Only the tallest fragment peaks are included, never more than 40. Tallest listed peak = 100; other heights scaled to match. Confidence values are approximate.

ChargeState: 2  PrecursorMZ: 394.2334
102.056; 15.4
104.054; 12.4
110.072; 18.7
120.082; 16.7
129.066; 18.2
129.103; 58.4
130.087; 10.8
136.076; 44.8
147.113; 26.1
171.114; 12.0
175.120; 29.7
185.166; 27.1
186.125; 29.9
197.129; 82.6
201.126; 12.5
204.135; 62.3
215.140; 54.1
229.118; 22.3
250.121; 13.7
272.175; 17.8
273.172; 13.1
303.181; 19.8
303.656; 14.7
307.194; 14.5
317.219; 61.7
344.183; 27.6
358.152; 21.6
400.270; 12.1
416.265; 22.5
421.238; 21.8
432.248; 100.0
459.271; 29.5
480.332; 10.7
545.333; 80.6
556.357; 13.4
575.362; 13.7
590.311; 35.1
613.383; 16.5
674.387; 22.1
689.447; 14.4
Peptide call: EIIDLGK
Confidence: almost certain
Modified residues: none
Mass error: +4.5 ppm
Explained intensity: 45%
Backbone bonds with an ion: 5 of 6
Protein match: Uncharacterized protein (DEACI_2096, A0A8S0WI72)
Organism: Acididesulfobacillus acetoxydans
Fragment matches:
102.056: a(1)
129.103: y(1)-H2O
130.087: y(1)-NH3
147.113: y(1)
186.125: y(2)-H2O
204.135: y(2)
215.140: a(2)
273.172: y(5)(2+)
317.219: y(3)
432.248: y(4)
545.333: y(5)
Likely co-fragmented peptide: GYHLYVGGNGGVKPR/4 at m/z 394.21, with y(1) 175.120, y(2) 272.175, b(3) 358.152, y(3) 400.270, y(5) 556.357, y(6) 613.383

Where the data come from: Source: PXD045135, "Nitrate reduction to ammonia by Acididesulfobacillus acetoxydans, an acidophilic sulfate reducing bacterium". In terms of species, the sample is from Acididesulfobacillus acetoxydans. Conditions of this sample: strain: DSM 29876; material: cells; medium: anoxic basal medium with glycerol and yeast extract; time: mid-exponential phase; treatment: nitrate as electron acceptor (20 mM nitrate). Digestion protease: trypsin. MS2 spectra: HCD, acquired on Orbitrap Exploris 480.